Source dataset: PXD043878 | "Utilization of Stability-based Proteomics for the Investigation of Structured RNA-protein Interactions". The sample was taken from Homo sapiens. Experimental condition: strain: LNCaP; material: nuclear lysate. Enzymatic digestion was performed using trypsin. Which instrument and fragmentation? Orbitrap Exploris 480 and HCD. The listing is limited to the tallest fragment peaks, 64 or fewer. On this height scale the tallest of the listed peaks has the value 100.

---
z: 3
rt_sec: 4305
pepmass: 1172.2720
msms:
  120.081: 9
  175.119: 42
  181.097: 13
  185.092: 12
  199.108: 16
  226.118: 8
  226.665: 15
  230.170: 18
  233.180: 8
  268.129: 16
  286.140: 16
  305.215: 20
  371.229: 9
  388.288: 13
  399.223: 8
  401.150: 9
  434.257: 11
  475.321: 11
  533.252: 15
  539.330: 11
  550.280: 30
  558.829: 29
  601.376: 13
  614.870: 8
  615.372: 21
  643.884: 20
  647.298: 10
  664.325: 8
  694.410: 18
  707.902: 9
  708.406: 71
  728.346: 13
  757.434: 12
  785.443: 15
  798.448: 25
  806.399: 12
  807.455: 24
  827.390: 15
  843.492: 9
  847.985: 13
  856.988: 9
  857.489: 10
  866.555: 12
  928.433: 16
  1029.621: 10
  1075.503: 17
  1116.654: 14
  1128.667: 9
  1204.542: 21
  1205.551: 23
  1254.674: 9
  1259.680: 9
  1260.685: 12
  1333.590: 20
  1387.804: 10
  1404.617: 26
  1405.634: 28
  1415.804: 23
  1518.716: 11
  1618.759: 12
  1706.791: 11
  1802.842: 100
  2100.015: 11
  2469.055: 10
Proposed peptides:
#1 [TMTpro]-EK[TMTpro]YSIGEPTVPSTLAEEFTYNPFMR (99%)
Theoretical neutral mass: 3513.7987 Da
Mass error: -1.3 ppm
Intensity explained: 71%
Bonds covered: 19 of 24
Species: Homo sapiens
Order not shown by the fragments: P8-T9, P11-S12, T13-L14, P22-M24
Annotation:
120.08 → imm(F)
175.12 → y1+
181.10 → internal PT-H2O
185.09 → internal PS
199.11 → internal PT
268.13 → internal PST-H2O
286.14 → internal PST
305.22 → intact tag
399.22 → internal PSTL
434.26 → b1+
533.25 → y4-NH3+
550.28 → y4+
558.83 → b4++
615.37 → b5++
643.88 → b6++
647.30 → y5-NH3+
664.33 → y5+
708.41 → b7++
798.45 → b9-H2O++
807.46 → b9++
827.39 → y6+
847.99 → b10-H2O++
856.99 → b10++
857.49 → b10++ iso1
866.56 → b2+
928.43 → y7+
1029.62 → b3+
1075.50 → y8+
1116.65 → b4+
1204.54 → y9+
1205.55 → y9+ iso1
1333.59 → y10+
1387.80 → a7+
1404.62 → y11+
1415.80 → b7+
1618.76 → y13+
1802.84 → y15+
2100.02 → y18+